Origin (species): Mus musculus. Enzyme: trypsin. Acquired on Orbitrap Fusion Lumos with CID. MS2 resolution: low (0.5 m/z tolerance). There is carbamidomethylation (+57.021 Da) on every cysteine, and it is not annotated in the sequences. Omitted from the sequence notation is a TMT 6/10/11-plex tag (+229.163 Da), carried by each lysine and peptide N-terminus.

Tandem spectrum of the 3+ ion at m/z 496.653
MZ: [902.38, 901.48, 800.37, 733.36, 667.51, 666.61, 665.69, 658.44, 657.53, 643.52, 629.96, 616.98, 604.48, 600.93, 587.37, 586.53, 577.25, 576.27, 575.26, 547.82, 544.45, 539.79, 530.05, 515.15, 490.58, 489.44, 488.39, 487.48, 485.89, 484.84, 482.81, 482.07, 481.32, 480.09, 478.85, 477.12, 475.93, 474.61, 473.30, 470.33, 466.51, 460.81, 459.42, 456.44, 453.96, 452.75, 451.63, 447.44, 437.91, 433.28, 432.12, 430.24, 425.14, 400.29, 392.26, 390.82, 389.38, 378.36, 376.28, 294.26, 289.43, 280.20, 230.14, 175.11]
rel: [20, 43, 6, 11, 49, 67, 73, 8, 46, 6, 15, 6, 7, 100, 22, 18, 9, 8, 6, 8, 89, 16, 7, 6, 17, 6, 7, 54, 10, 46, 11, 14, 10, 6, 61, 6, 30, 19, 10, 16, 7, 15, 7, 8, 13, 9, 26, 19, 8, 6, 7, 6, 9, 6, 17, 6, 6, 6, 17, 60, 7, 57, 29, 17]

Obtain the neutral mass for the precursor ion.
1486.937 Da, where the mass equals 3 times (m/z − 1.00728).

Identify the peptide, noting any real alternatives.
KPAFANLLR 99%

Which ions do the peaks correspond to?
175.11,y1
733.36,y6
901.48,y8
587.37,b1
378.36,b3²⁺
487.48,b5²⁺
544.45,b6²⁺
600.93,b7²⁺
657.53,b8²⁺
451.63,b4²⁺ or y8²⁺
490.58,precursor-H2O³⁺
902.38,y8+i